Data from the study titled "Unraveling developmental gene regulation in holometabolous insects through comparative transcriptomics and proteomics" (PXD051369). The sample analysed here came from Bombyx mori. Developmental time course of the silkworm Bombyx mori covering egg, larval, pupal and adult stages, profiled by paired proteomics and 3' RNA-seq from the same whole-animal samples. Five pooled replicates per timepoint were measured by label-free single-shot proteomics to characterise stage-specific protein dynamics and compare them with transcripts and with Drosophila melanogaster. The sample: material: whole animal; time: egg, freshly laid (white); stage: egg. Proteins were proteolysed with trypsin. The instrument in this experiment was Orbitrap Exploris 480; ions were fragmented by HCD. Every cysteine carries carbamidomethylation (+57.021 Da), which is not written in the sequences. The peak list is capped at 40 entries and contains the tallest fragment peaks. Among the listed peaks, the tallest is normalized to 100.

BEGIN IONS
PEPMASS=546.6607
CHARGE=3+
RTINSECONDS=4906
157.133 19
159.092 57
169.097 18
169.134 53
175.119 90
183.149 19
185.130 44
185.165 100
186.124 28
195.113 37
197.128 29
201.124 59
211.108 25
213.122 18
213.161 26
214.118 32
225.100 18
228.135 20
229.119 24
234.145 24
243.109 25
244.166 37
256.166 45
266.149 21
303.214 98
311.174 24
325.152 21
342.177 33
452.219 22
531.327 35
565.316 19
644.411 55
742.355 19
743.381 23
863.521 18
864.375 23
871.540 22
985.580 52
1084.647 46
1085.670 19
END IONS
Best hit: IVQNVVNNLIIDKR
Probability correct: 0.99
Modifications: none
Theoretical neutral mass: 1636.9624 Da
Bonds covered: 8 of 13
Specificity: one end was not made by the enzyme
Identified fragments: {"y(1)": 175.119, "y(2)": 303.214, "y(4)": 531.327, "y(5)": 644.411, "y(7)": 871.540, "y(8)": 985.580, "y(9)": 1084.647, "b(2)": 213.161, "a(2)": 185.165, "internal VQN": 342.177}